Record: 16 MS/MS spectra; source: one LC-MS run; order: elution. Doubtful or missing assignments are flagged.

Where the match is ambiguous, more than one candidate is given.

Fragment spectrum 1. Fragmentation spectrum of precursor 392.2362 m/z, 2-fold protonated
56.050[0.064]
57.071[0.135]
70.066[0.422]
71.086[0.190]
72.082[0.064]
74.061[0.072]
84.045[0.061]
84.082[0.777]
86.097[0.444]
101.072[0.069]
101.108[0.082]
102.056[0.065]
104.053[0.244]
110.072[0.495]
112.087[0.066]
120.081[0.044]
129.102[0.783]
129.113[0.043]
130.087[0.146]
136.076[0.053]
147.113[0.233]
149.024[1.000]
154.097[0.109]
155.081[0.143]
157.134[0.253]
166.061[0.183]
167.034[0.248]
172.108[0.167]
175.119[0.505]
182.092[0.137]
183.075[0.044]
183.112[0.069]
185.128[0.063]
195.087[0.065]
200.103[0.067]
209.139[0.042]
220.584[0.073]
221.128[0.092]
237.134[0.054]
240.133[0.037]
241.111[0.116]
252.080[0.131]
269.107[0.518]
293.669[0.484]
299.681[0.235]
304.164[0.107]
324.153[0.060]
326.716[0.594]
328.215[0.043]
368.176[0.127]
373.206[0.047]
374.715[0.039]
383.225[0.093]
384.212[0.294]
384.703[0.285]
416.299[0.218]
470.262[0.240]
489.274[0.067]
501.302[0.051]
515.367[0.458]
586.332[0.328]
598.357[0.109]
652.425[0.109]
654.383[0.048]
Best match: no confident match
Observed mass: 782.458 Da

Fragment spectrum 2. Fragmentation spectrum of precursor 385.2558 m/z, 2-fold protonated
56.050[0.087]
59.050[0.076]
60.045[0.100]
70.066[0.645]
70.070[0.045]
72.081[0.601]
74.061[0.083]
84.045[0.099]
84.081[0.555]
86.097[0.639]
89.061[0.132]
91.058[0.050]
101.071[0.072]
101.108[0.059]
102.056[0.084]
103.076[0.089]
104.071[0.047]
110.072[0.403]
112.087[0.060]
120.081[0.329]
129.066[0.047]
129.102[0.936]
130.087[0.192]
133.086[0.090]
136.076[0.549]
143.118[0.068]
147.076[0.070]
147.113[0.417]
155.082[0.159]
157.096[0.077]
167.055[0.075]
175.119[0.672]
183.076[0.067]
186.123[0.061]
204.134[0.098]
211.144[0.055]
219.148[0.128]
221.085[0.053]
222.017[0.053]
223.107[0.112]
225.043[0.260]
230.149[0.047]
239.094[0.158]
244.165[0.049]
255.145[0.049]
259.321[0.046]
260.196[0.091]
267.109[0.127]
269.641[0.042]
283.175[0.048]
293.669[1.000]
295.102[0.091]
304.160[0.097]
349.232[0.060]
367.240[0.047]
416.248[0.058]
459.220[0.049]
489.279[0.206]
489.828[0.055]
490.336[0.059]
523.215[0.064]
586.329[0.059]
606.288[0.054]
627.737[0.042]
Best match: unknown
Observed mass: 768.497 Da

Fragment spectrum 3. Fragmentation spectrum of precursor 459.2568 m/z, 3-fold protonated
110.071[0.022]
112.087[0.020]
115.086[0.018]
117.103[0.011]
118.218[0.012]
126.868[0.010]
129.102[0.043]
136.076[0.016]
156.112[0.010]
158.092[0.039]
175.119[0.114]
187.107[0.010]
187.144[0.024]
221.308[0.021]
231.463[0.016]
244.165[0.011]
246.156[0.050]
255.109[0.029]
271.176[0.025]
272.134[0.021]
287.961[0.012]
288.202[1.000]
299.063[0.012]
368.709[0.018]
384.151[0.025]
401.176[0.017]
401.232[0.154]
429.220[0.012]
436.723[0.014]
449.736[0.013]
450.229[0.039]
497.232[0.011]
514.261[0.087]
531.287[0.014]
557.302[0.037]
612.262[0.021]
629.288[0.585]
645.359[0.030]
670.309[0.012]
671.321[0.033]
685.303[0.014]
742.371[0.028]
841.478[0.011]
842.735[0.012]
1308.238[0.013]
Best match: unidentified
Observed mass: 1374.749 Da

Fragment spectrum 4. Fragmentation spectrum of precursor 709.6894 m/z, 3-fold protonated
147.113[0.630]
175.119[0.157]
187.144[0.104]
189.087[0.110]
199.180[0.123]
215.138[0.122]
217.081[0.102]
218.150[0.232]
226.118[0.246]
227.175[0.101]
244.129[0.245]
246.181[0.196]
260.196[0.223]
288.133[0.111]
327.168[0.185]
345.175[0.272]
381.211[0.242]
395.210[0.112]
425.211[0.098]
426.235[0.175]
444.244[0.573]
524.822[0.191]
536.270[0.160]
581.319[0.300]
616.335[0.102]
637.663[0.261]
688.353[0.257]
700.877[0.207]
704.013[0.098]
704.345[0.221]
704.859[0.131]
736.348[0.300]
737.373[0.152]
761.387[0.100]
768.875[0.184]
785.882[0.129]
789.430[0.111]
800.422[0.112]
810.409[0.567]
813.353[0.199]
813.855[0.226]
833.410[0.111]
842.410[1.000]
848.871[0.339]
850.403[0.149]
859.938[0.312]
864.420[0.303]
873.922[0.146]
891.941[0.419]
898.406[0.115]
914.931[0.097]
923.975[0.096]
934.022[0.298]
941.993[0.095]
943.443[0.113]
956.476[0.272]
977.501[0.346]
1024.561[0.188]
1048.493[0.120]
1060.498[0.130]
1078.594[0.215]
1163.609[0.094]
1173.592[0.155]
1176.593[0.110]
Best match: TDKVFEVM(ox)LATDRSHYAK (high)
Mods: oxidation on M8; Calculated monoisotopic mass: 2126.0466 Da; Mass error: -0.1 ppm; Matched intensity: 45%; Observed mass: 2126.046 Da
Assignments:
147.113 → y1
189.087 → a2
217.081 → b2
218.150 → y2
327.168 → b3-H2O
345.175 → b3
381.211 → y3
426.235 → b4-H2O
444.244 → b4
637.663 → y16 3+
688.353 → p-CH4SO 3+
704.013 → p-NH3 3+
704.345 → y12 2+
768.875 → y13 2+
810.409 → y14-CH4SO 2+
833.410 → y14-H2O 2+
842.410 → y14 2+
859.938 → y15-CH4SO 2+
873.922 → b15 2+
891.941 → y15 2+

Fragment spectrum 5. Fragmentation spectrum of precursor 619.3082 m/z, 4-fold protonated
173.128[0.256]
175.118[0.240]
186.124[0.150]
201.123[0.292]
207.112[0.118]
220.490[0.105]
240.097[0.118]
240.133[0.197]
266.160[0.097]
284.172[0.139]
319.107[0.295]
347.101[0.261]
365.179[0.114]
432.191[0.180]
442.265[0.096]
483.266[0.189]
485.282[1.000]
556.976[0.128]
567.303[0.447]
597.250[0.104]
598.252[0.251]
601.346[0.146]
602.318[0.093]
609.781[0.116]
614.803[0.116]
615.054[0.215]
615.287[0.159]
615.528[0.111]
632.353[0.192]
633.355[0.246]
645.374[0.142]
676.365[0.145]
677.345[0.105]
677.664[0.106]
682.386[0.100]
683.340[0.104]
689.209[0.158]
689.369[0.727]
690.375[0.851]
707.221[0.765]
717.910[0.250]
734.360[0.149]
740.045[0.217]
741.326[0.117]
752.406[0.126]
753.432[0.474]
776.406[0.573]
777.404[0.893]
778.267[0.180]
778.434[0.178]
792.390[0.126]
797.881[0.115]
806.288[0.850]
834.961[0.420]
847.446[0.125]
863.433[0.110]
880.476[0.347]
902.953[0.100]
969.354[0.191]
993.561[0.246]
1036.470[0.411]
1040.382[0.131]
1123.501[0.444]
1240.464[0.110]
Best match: no peptide assigned
Observed mass: 2473.204 Da

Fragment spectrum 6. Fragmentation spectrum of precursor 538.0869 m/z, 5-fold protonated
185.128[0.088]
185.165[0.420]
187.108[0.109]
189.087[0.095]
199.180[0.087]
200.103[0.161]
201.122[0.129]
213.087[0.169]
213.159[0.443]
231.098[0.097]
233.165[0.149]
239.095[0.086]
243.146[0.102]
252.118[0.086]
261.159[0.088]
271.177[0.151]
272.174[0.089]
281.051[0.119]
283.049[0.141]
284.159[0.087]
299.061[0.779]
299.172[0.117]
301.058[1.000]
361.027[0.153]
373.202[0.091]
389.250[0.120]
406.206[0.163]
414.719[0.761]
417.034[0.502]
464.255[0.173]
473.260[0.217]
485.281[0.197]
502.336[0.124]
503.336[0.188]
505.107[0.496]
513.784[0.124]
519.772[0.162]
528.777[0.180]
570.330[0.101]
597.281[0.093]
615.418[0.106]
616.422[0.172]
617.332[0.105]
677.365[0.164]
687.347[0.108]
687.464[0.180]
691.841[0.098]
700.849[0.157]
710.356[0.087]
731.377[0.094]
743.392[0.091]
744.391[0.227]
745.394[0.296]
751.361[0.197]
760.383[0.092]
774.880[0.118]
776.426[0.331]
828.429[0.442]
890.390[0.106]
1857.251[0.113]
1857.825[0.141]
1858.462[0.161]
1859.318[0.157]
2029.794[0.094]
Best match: not identified
Observed mass: 2685.398 Da

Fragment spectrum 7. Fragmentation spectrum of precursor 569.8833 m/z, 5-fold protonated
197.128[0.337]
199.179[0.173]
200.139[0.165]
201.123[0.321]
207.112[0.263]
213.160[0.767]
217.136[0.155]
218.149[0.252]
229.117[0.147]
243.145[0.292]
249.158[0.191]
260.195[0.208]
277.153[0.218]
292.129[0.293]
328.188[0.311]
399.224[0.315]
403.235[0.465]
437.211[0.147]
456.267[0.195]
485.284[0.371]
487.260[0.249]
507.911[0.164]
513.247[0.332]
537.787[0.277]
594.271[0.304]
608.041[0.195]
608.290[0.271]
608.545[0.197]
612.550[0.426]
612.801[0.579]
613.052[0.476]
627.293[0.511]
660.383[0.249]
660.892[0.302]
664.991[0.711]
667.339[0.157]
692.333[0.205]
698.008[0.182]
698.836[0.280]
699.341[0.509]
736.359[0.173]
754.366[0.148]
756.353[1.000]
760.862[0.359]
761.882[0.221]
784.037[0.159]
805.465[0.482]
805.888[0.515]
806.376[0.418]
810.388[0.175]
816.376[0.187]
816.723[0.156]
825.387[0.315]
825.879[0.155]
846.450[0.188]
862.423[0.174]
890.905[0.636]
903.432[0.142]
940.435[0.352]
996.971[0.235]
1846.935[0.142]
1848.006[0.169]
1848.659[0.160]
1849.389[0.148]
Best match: VLDAPGGGSVLVMEHMDMRHLSSHAAK (very high)
Mods: none; Calculated monoisotopic mass: 2844.3833 Da; Mass error: -1.1 ppm; Matched intensity: 36%; Observed mass: 2844.380 Da
Assignments:
200.139 → y2-H2O
201.123 → y2-NH3
213.160 → b2
218.149 → y2
328.188 → b3
399.224 → b4
594.271 → y15 3+
627.293 → y16 3+
664.991 → y17 3+
667.339 → b8
692.333 → y12 2+
698.008 → y18 3+
736.359 → b9-H2O
754.366 → b9
760.862 → y13 2+
784.037 → y22 3+
816.376 → y14-H2O 2+
825.387 → y14 2+
890.905 → y15 2+
940.435 → y16 2+
996.971 → y17 2+

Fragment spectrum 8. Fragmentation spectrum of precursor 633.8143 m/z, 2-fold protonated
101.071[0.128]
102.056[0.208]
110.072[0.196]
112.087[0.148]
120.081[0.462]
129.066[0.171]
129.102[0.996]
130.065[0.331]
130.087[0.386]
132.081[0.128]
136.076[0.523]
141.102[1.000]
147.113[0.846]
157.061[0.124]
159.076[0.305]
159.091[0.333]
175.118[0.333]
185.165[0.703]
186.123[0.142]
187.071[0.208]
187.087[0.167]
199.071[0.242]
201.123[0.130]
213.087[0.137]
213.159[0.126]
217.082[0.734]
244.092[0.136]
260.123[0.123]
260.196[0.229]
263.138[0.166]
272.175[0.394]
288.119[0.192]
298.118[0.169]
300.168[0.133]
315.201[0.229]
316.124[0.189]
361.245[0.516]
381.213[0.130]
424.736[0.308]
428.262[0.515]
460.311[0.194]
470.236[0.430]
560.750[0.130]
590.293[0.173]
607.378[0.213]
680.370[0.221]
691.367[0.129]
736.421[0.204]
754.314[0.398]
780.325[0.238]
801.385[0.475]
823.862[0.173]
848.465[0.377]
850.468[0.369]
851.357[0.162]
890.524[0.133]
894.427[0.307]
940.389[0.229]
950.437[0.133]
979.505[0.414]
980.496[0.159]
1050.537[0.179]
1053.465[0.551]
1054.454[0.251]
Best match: TGETNDFELLK (low)
Observed mass: 1265.614 Da
Assignments:
102.056 → Imm-E
120.081 → Imm-F
129.102 → y1-H2O
130.087 → y1-NH3
147.113 → y1
159.076 → b2
260.123 → a3
260.196 → y2
288.119 → b3
979.505 → y8

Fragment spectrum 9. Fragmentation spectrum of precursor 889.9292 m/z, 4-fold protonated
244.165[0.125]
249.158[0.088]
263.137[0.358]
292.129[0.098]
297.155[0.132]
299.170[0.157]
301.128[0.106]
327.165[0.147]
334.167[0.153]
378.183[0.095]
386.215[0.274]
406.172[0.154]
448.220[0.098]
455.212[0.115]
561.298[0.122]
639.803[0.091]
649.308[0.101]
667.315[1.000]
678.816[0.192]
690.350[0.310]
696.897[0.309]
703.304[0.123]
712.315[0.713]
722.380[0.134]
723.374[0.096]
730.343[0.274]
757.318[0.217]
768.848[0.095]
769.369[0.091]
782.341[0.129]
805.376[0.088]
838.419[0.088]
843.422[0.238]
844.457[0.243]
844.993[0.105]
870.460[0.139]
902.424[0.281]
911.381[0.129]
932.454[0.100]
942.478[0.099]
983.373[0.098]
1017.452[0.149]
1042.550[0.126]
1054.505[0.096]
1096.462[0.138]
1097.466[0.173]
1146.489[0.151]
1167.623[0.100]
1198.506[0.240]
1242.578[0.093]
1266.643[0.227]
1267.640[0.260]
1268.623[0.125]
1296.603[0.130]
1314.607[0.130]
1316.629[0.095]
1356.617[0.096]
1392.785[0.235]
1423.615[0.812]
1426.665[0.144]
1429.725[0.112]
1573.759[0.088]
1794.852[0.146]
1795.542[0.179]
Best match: YVANLFPYKGYIWNYGAIPQTWEDPGHNDK (high)
Mods: none; Calculated monoisotopic mass: 3555.6888 Da; Mass error: -0.3 ppm; Matched intensity: 46%; Observed mass: 3555.688 Da
Assignments:
263.137 → b2
292.129 → int YGA
299.170 → int ANL
327.165 → int PQT
334.167 → y6 2+
406.172 → int NYGA
448.220 → b4
561.298 → b5
649.308 → y6-H2O
667.315 → y6
690.350 → b6-H2O
703.304 → y12-H2O 2+
712.315 → y12 2+
722.380 → int PYKGYI
768.848 → y13 2+
782.341 → y7
911.381 → y8
1097.466 → y9
1198.506 → y10
1423.615 → y12
1429.725 → b12

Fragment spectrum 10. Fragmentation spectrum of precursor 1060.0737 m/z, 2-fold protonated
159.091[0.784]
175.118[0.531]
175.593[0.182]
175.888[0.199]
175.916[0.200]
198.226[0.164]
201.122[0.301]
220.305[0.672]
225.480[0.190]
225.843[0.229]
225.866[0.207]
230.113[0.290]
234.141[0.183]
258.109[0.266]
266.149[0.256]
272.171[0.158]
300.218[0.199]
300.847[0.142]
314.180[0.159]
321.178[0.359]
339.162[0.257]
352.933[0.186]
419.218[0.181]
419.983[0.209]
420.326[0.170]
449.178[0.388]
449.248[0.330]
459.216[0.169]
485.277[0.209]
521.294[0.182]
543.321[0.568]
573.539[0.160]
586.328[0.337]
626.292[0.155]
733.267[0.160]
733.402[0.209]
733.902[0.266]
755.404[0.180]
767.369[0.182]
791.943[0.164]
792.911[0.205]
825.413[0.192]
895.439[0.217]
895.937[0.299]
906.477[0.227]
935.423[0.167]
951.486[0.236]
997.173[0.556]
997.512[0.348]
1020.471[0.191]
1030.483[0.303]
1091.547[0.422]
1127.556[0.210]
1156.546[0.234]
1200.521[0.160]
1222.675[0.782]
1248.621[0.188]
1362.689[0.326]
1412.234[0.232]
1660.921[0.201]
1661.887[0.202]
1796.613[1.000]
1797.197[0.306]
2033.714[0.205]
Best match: not identified
Observed mass: 2118.133 Da

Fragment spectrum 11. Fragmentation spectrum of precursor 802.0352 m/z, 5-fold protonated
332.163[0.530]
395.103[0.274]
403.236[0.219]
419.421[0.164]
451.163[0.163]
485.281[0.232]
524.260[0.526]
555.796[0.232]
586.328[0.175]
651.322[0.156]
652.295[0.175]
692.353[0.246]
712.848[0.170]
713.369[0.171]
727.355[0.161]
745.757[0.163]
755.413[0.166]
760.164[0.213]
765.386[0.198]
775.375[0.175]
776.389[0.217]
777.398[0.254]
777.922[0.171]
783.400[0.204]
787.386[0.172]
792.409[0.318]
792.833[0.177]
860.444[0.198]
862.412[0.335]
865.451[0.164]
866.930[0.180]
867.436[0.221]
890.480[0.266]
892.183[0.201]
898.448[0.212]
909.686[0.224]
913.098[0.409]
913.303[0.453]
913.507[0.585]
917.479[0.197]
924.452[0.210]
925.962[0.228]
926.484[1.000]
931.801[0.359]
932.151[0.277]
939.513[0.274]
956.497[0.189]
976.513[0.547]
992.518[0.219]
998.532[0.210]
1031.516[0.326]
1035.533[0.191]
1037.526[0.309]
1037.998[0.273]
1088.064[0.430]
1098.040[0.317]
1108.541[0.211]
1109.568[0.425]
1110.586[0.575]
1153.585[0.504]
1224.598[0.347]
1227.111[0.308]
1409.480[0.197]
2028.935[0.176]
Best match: no reliable match
Observed mass: 4005.140 Da

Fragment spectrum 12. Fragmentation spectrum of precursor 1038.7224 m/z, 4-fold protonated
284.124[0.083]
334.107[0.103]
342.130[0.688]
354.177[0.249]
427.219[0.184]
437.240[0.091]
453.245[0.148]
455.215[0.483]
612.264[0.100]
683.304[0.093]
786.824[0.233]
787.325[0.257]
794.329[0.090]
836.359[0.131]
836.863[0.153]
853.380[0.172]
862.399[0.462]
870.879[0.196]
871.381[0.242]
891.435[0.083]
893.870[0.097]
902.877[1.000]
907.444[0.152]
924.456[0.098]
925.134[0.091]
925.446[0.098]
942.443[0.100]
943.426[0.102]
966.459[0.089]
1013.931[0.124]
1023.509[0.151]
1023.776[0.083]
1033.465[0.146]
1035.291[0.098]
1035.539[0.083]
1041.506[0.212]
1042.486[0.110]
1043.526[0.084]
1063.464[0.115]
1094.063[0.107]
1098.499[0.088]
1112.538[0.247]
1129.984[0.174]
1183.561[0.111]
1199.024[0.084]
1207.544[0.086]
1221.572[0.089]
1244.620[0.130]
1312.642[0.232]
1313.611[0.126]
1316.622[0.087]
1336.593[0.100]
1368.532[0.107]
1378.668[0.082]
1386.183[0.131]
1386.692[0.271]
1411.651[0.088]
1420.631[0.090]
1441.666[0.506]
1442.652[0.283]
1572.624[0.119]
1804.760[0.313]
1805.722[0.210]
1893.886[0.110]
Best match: LGLGIDEDEVAAEEPNAAVPDEIPPLEGDEDASRM(ox)EEVD (high)
Mods: oxidation on M35; Calculated monoisotopic mass: 4150.8536 Da; Mass error: +1.7 ppm; Matched intensity: 50%; Observed mass: 4150.860 Da
Assignments:
342.130 → int PDE
354.177 → int PNAA
437.240 → int EIPP
453.245 → int PNAAV
455.215 → int PDEI
794.329 → y6
870.879 → y16-CH4SO 2+
871.381 → y16-CH4SO 2+ 13C
893.870 → y16-H2O 2+
902.877 → y16 2+
942.443 → b9
1023.509 → b10-H2O
1041.506 → b10
1112.538 → b11
1129.984 → y20 2+
1183.561 → b12
1312.642 → b13
1368.532 → y12
1420.631 → y26 2+
1441.666 → b14
1804.760 → y16
1893.886 → b19

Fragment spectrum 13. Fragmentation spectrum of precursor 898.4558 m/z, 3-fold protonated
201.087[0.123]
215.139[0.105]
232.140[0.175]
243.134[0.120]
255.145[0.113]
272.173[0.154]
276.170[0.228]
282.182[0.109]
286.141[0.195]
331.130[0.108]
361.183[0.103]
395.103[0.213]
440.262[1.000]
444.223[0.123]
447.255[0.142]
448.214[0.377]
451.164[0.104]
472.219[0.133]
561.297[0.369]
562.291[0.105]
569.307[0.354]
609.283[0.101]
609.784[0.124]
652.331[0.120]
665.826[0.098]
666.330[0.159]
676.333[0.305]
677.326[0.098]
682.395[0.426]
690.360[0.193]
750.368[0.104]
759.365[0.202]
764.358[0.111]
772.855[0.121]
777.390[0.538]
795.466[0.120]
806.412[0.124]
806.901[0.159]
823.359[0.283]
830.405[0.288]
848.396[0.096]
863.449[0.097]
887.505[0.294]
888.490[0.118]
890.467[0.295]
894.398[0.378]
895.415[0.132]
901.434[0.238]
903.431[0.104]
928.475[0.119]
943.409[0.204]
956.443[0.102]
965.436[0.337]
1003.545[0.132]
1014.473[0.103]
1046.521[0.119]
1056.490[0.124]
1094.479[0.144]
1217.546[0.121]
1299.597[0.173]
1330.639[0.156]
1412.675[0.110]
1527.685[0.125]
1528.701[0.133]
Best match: not identified
Observed mass: 2692.346 Da

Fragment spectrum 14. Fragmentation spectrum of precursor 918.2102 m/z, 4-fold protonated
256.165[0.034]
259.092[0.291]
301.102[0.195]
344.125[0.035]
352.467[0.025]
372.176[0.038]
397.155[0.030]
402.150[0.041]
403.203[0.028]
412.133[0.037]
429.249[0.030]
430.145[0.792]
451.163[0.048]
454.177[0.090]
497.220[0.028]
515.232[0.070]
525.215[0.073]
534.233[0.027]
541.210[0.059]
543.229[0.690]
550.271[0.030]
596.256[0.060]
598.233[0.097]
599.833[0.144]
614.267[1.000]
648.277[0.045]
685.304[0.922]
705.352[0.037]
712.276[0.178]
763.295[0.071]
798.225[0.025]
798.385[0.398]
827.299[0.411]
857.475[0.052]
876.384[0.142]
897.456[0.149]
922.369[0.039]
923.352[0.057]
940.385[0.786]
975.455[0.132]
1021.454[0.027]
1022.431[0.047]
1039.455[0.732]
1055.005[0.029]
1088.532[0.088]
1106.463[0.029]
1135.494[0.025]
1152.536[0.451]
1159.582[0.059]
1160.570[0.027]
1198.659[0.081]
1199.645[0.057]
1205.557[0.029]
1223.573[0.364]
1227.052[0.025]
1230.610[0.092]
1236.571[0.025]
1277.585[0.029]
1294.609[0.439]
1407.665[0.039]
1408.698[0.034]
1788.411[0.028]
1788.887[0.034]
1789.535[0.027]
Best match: AFEMEFDLDKALEEVPIHIEDPPFPSLRQEK (low)
Observed mass: 3668.812 Da
Assignments:
429.249 → y7 2+
599.833 → y10 2+
857.475 → y7
1198.659 → y10
1236.571 → b21 2+

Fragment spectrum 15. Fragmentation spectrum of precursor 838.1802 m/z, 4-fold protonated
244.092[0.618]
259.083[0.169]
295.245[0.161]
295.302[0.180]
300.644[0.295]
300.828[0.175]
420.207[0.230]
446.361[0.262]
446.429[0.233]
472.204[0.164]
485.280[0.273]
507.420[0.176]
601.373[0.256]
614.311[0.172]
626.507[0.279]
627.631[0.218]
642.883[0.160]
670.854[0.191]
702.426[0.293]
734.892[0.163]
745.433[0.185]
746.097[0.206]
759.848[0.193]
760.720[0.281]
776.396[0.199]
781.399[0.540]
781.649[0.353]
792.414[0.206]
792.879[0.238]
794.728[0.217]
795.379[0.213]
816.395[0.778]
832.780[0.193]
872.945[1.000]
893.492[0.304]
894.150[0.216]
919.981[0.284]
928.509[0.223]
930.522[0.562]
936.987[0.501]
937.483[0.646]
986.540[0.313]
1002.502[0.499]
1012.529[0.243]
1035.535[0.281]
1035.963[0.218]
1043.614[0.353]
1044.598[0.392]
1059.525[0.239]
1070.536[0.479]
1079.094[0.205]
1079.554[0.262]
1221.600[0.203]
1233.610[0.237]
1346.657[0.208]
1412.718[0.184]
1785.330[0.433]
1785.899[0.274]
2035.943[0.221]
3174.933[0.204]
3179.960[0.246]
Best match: no reliable match
Observed mass: 3348.692 Da

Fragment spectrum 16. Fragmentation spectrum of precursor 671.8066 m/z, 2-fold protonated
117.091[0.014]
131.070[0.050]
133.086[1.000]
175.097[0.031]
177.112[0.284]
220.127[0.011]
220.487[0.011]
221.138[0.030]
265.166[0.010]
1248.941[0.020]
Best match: unidentified
Observed mass: 1341.599 Da

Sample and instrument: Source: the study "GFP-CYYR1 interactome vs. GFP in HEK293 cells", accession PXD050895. Derived from Homo sapiens. The study asks which proteins interact with the previously uncharacterised protein CYYR1. HEK293 cells were transfected with GFP-CYYR1 or GFP alone, and lysates were purified on GFP-Trap resin and compared by label-free quantitative proteomics, with five biological replicates per condition. Sample details: strain: HEK293; material: cell lysate; extract: GFP-Trap affinity pull-down. Protease for the digest: trypsin. Instrument: Q Exactive HF-X, HCD.